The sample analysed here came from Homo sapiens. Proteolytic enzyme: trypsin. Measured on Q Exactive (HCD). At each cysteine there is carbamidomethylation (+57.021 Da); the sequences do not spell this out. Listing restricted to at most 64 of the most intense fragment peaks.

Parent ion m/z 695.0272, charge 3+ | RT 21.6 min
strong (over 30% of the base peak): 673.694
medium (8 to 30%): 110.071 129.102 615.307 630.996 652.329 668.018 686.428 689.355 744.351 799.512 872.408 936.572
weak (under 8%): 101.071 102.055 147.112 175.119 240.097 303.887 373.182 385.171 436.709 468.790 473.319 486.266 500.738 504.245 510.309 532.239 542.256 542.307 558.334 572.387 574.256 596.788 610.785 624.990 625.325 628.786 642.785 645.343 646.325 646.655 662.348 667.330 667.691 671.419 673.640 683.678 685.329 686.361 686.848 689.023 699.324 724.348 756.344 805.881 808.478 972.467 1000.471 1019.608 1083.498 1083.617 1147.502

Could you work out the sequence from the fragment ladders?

Precursor m/z 695.0272, charge 3+, neutral mass 2082.060 Da.

Reading from the C-terminal end, the y series starts at water plus a proton (19.018):
y1 147.112: +128.094 = K
y? 473.319: +326.207 = unidentified residues
y? 572.387: +99.068 = V
y? 686.428: +114.041 = N
y? 799.512: +113.084 = L/I
y? 936.572: +137.060 = H
MH+ exceeds the last y ion by 1146.50, corresponding to unidentified residues

We read the b series from the N-terminus, starting from a proton (1.007):
b? 373.182: +372.175 = a gap consistent with W + W
b? 486.266: +113.084 = L/I
b? 615.307: +129.041 = E
b? 744.351: +129.044 = E
b? 872.408: +128.057 = Q
b? 1000.471: +128.063 = Q
b? 1147.502: +147.031 = M(+15.99)

That gives (372.175 Da)LEEQQM[Oxidation]HLNV(326.207 Da)K; these steps do not settle the rest. Read L as L or I.

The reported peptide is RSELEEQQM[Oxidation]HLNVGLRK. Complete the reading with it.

The gap of 372.175 is RSE, calculated 372.176.
The gap of 326.207 is GLR, calculated 326.207.
Whole peptide: calculated 2082.064 Da, measured 2082.060.

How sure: secure
Assigned peaks: 101.071 is Q immonium | 102.055 is E immonium | 110.071 is H immonium | 129.102 is y1-H2O | 147.112 is y1 | 373.182 is b3 | 436.709 is b7^2+ | 468.790 is y8^2+ | 473.319 is y4 | 486.266 is b4 | 500.738 is b8^2+ | 510.309 is y9-CH4SO^2+ | 542.307 is y9^2+ | 572.387 is y5 | 574.256 is b9^2+ | 615.307 is b5 | 642.785 is b10^2+ | 673.694 is p-CH4SO^3+ | 686.428 is y6 | 689.023 is p-H2O^3+ | 689.355 is p-NH3^3+ | 699.324 is b11^2+ | 744.351 is b6 | 756.344 is b12^2+ | 799.512 is y7 | 805.881 is b13^2+ | 872.408 is b7 | 936.572 is y8 | 972.467 is a8 | 1000.471 is b8 | 1019.608 is y9-CH4SO | 1083.498 is b9-CH4SO | 1147.502 is b9